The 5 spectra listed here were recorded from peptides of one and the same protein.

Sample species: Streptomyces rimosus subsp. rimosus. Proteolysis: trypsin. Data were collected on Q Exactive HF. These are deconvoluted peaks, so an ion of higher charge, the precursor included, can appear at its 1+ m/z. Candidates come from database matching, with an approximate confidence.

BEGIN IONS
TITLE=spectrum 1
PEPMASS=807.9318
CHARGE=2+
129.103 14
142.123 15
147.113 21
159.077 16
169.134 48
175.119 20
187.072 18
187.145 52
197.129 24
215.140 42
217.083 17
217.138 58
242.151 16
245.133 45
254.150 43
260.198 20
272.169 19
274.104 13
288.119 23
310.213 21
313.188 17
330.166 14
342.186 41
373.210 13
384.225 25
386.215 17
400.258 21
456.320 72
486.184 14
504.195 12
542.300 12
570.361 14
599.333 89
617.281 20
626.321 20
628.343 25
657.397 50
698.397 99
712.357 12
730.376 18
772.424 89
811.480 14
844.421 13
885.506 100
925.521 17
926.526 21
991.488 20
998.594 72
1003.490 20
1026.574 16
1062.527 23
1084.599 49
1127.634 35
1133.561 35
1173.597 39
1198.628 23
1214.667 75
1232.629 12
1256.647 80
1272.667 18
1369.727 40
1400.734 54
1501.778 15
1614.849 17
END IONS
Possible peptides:
1. ITGESELLDSNPVLK, probability 0.99
Fragment annotation:
- 129.103: y1-H2O
- 147.113: y1
- 159.077: int(TG)
- 187.072: int(GE)
- 187.145: a2
- 197.129: b2-H2O
- 215.140: b2
- 217.083: int(ES)
- 254.150: b3-H2O
- 260.198: y2
- 274.104: int(GES)
- 288.119: int(TGE)
- 310.213: int(PVL)
- 330.166: int(SEL)
- 456.320: y4
- 570.361: y5
- 617.281: b6
- 657.397: y6
- 712.357: b7-H2O
- 772.424: y7
- 885.506: y8
- 998.594: y9
- 1127.634: y10
- 1214.667: y11
- 1400.734: y13
- 1501.778: y14

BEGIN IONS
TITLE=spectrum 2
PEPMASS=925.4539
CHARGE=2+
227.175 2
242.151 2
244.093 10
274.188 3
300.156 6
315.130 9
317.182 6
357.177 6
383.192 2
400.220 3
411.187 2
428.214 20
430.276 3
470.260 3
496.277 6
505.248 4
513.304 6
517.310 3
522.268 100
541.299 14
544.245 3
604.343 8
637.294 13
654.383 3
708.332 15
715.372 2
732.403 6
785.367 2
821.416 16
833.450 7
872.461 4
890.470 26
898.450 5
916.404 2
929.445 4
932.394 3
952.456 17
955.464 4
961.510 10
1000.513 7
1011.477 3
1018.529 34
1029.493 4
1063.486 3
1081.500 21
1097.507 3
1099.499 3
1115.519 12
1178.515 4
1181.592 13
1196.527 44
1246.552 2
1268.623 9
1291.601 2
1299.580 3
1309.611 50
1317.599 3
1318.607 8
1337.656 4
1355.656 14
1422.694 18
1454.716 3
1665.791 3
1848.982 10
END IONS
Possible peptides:
1. IADQLLDEMLADPSYR, probability 0.99
Fragment annotation:
- 227.175: int(LL)
- 242.151: int(QL)
- 244.093: int(DQ)
- 300.156: b3
- 315.130: int(ADQ)
- 357.177: int(DQL)
- 400.220: a4
- 411.187: b4-NH3
- 428.214: b4
- 470.260: int(DQLL)
- 513.304: a5
- 522.268: y4
- 541.299: b5
- 637.294: y5
- 654.383: b6
- 708.332: y6
- 821.416: y7
- 898.450: b8
- 952.456: y8
- 1011.477: b9-H2O
- 1029.493: b9
- 1063.486: y9-H2O
- 1081.500: y9
- 1178.515: y10-H2O
- 1196.527: y10
- 1291.601: y11-H2O
- 1309.611: y11
- 1422.694: y12
- 1665.791: y14

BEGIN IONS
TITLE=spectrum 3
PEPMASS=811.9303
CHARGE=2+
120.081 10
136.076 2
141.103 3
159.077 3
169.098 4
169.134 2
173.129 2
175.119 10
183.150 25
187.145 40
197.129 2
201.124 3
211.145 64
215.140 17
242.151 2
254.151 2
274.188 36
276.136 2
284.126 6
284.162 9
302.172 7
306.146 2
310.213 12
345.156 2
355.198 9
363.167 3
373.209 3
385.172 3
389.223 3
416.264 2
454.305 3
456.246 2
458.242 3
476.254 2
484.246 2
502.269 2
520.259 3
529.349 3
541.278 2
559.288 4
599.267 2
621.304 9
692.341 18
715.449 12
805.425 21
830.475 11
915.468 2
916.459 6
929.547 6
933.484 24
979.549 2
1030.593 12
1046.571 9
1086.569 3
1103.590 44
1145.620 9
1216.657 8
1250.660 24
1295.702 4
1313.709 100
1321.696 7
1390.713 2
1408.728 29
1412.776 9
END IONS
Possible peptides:
1. TISAFGLQLATMDVR, probability 0.99
Fragment annotation:
- 120.081: immonium F
- 159.077: int(SA)
- 173.129: int(IS-CO)
- 175.119: y1
- 187.145: a2
- 197.129: b2-H2O
- 201.124: int(IS)
- 215.140: b2
- 242.151: int(LQ)
- 274.188: y2
- 276.136: int(AFG)
- 284.162: b3-H2O
- 302.172: b3
- 306.146: int(SAF)
- 355.198: b4-H2O
- 363.167: int(SAFG)
- 373.209: b4
- 458.242: y8-H2O 2+
- 502.269: b5-H2O
- 520.259: y4
- 559.288: b6-H2O
- 621.304: y5
- 692.341: y6
- 805.425: y7
- 915.468: y8-H2O
- 916.459: y8-NH3
- 933.484: y8
- 1046.571: y9
- 1250.660: y11
- 1321.696: y12
- 1390.713: y13-H2O
- 1408.728: y13

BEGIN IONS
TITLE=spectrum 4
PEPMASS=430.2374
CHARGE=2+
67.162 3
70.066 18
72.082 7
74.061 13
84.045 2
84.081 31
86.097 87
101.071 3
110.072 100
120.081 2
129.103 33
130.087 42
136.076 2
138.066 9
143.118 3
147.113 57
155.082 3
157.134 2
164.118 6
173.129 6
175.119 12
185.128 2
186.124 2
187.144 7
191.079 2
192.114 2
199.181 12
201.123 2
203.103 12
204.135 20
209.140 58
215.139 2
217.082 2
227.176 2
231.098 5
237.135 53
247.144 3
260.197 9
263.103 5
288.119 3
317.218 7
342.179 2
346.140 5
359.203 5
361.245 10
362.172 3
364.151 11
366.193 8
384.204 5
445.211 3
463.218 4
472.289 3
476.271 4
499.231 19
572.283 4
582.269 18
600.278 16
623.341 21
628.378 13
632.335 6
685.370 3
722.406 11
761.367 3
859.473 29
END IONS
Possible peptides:
1. HVFDTIK, probability 0.99
Fragment annotation:
- 72.082: immonium V
- 74.061: immonium T
- 84.081: immonium K-NH3
- 86.097: immonium L/I
- 110.072: immonium H
- 120.081: immonium F
- 129.103: y1-H2O
- 130.087: y1-NH3
- 147.113: y1
- 187.144: int(TI-CO)
- 209.140: a2
- 215.139: int(TI)
- 217.082: int(DT)
- 237.135: b2
- 247.144: int(VF)
- 260.197: y2
- 263.103: int(FD)
- 346.140: int(FDT-H2O)
- 361.245: y3
- 362.172: int(VFD)
- 364.151: int(FDT)
- 366.193: b3-H2O
- 384.204: b3
- 463.218: int(VFDT)
- 476.271: y4
- 499.231: b4
- 572.283: a5
- 582.269: b5-H2O
- 600.278: b5
- 623.341: y5
- 722.406: y6
- 859.473: prec

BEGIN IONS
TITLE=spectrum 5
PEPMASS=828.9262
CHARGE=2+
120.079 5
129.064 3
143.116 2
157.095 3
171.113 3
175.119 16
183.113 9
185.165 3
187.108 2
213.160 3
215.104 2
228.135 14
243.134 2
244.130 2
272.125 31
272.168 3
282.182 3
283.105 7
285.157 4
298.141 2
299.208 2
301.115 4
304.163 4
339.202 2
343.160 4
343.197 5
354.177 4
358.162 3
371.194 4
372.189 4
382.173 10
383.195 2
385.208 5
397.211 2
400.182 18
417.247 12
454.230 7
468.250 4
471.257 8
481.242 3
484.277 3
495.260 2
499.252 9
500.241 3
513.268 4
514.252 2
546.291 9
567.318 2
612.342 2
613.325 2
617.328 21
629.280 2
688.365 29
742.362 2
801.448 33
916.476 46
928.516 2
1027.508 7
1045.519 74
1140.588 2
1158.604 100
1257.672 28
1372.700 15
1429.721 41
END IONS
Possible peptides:
1. GAVGDVLEDLAAELER, probability 0.99
Fragment annotation:
- 129.064: b2
- 171.113: int(AV)
- 175.119: y1
- 185.165: int(VL-CO)
- 187.108: int(DV-CO)
- 213.160: int(VL)
- 215.104: int(DV)
- 228.135: b3
- 243.134: int(LE)
- 272.125: int(VGD)
- 285.157: b4
- 304.163: y2
- 343.160: int(AVGD)
- 358.162: int(LED)
- 371.194: int(VGDV)
- 372.189: a5
- 382.173: b5-H2O
- 385.208: int(GDVL)
- 400.182: b5
- 417.247: y3
- 471.257: a6
- 481.242: b6-H2O
- 499.252: b6
- 546.291: y4
- 612.342: b7
- 617.328: y5
- 688.365: y6
- 801.448: y7
- 916.476: y8
- 1027.508: y9-H2O
- 1045.519: y9
- 1140.588: y10-H2O
- 1158.604: y10
- 1257.672: y11
- 1372.700: y12
- 1429.721: y13

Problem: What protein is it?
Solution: Phosphoenolpyruvate carboxylase (ppc, A0ABY3Z4W4).

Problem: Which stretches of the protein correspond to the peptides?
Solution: GAVGDVLEDLAAELER (223-238), TISAFGLQLATMDVR (403-417), IADQLLDEMLADPSYR (546-561), HVFDTIK (834-840), ITGESELLDSNPVLK (853-867).

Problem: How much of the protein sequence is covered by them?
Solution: That is 69 of 924 residues, so 7%.